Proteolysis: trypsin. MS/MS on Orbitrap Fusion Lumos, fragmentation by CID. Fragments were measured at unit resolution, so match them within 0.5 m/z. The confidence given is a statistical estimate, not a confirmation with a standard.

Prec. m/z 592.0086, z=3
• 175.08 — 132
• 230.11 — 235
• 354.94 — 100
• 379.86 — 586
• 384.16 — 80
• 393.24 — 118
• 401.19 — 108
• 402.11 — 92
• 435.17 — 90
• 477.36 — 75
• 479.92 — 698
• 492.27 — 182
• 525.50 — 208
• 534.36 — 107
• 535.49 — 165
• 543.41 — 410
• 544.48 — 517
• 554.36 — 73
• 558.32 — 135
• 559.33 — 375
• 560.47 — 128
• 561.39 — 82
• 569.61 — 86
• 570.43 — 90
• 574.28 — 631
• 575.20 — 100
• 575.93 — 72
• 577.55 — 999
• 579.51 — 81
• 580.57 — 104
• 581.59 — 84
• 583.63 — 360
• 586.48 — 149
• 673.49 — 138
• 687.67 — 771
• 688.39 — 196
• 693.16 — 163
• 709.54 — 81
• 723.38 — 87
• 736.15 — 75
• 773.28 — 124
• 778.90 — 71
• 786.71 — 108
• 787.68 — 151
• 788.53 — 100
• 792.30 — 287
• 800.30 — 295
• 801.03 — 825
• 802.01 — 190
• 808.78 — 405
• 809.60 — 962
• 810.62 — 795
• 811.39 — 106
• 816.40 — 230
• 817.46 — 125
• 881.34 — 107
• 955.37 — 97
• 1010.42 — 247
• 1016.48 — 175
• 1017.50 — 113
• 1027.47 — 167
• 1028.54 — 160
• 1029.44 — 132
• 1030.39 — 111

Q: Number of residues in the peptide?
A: Its length is 11 residues.

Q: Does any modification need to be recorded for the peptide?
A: Yes, this peptide has a TMT 6/10/11-plex tag on K3 and a TMT 6/10/11-plex tag on K8.

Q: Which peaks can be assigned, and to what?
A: 175.08 y(1) +R; 401.19 y(3) +PE; 379.86 y(4)^2 +K(tmt); 479.92 y(6)^2 +AE; 544.48 y(7)^2 +E; 787.68 y(9)^2 +K(tmt)E; 525.50 y(9)^3; 558.32 b(3) +TVK(tmt); 816.40 b(5) +EE; 1016.48 b(7) +AE; 687.67 b(8)^2 +K(tmt); 736.15 b(9)^2 +P; 800.30 b(10)^2 +E; 384.16 y(3)-NH3; 435.17 b(6)-H2O^2 or y(5)-H2O^2; 817.46 b(5) M+1; 1017.50 b(7) M+1

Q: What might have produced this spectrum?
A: TVK(tmt)EEAEK(tmt)PER, secure, 99%

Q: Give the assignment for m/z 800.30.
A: You are looking at b(10)^2 at m/z 800.30, which corresponds to the first 10 residues (TVKEEAEKPE), charge 2+.

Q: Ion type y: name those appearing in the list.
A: y1, y3, y4, y6, y7 and y9.

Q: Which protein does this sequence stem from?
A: Glucosidase 2 subunit beta (PRKCSH, P14314), residues 178 to 188.

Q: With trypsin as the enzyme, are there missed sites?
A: 1 missed, following K3.